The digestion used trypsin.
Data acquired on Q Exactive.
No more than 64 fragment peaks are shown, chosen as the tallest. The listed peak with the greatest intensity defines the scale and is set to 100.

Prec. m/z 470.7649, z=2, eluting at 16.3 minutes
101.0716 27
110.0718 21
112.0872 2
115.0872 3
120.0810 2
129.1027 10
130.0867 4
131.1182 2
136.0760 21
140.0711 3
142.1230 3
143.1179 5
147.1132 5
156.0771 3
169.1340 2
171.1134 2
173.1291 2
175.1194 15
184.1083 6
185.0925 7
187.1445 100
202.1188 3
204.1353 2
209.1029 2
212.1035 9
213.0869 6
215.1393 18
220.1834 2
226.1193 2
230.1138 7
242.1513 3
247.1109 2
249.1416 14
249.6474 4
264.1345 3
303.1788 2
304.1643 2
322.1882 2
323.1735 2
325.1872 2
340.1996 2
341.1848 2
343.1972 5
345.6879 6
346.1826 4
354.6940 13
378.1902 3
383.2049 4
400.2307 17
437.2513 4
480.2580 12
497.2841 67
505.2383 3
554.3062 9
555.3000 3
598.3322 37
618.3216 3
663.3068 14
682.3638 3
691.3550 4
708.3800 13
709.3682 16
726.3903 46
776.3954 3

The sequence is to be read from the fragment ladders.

With a charge of 2+, the precursor at m/z 470.7649 amounts to 939.515 Da as a neutral molecule.

The y ladder begins at 19.018 (water plus a proton) and is read from the C-terminus:
y1 175.1194: +156.1016 = R
y2 303.1788: +128.0594 = Q
y3 400.2307: +97.0519 = P
y4 497.2841: +97.0534 = P
y5 598.3322: +101.0481 = T
y6 726.3903: +128.0581 = Q
End of the y ladder to MH+: 214.13 = a gap (could be L/I + T, in either order)

Start at 1.007 (a proton) and follow the b series from the N-terminus:
b2 215.1393: +214.1320 = a gap (could be L/I + T, in either order)
b3 343.1972: +128.0579 = Q

Putting the steps together: {214.1320}QTPPQR. This is not a full sequence.

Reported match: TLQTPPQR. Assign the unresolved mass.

214.1320 Da is TL, whose residues add up to 214.132.
Whole peptide: calculated 939.514 Da, measured 939.515.

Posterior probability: 99%
Assigned peaks: 101.0716 is imm. Q; 112.0872 is imm. R-NH3; 175.1194 is y1; 187.1445 is a2; 202.1188 is QT-CO internal; 212.1035 is QT-H2O internal; 215.1393 is b2; 226.1193 is PQ internal; 230.1138 is QT internal; 242.1513 is LQ internal; 303.1788 is y2; 323.1735 is PPQ internal; 325.1872 is b3-H2O; 343.1972 is b3; 354.6940 is y6-H2O²⁺; 383.2049 is y3-NH3; 400.2307 is y3; 480.2580 is y4-NH3; 497.2841 is y4; 598.3322 is y5; 708.3800 is y6-H2O; 709.3682 is y6-NH3; 726.3903 is y6